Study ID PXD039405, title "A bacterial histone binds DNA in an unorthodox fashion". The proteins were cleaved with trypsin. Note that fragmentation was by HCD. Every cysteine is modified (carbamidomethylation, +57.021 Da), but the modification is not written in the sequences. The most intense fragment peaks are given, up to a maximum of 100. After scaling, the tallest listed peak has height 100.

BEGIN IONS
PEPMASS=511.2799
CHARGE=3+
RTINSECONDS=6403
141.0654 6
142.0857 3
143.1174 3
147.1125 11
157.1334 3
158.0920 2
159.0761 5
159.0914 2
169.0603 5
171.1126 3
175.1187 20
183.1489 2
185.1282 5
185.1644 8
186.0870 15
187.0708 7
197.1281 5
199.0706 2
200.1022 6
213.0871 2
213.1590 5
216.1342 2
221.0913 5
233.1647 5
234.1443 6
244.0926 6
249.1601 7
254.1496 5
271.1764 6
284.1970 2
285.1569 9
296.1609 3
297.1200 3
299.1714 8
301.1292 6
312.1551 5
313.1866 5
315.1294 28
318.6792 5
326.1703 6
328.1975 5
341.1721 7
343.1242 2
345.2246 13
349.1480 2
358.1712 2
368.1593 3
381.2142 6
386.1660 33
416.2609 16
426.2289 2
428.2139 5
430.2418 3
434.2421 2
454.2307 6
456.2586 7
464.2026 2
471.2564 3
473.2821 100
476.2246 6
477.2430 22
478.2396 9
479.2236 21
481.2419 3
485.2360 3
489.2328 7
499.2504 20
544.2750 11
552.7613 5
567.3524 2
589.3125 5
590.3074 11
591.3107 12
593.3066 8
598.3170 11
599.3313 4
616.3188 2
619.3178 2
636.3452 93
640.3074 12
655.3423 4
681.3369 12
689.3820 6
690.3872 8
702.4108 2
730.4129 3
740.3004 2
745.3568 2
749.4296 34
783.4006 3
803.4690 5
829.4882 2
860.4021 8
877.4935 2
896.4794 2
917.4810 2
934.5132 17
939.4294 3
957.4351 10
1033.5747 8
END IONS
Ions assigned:
int(GI-CO): 143.1174
int(AI-CO): 157.1334
y1-NH3+: 158.0920
a2+: 159.0761
b2-H2O+: 169.0603
int(GI): 171.1126
y1+: 175.1187
int(AI): 185.1282
int(IV-CO): 185.1644
int(GQ): 186.0870
b2+: 187.0708
int(QA): 200.1022
int(IV): 213.1590
int(YG): 221.0913
int(DQ): 244.0926
y2-NH3+: 271.1764
int(AIV): 284.1970
int(VGQ): 285.1569
b3-H2O+: 297.1200
int(GQL): 299.1714
int(QAI): 313.1866
b3+: 315.1294
y6++: 318.6792
y3-NH3+: 328.1975
y3+: 345.2246
int(YGAG): 349.1480
a4+: 358.1712
b4-H2O+: 368.1593
b4+: 386.1660
y4+: 416.2609
int(DQAI): 428.2139
y5-NH3+: 456.2586
a5+: 471.2564
y5+: 473.2821
b5-H2O+: 481.2419
b5+: 499.2504
b6+: 598.3170
y6-NH3+: 619.3178
y6+: 636.3452
b7+: 655.3423
y7+: 749.4296
b8+: 783.4006
y8+: 877.4935
b9+: 896.4794
y9-NH3+: 917.4810
y9+: 934.5132
y10+: 1033.5747
Candidate: ADQAIVGQLYGAGIR - 99%
Mods: none | Calculated monoisotopic mass: 1530.8154 Da | Backbone bonds with an ion: 12 of 14 | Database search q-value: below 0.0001 | From protein: Zn-dependent protease (B9G79_13770, A0A1Z3NAS2) | Protein positions: 42-56 | Organism: Bdellovibrio bacteriovorus | Order taken from the database: A1-D2, G13-I14
Likely also present: KIPVEYVLFPDEGHGFAK, 4+, precursor 512.27. Ions: y1+ 147.1125, b5+ 567.3524, y6+ 616.3188, b6+ 730.4129, y7+ 745.3568, y9+ 957.4351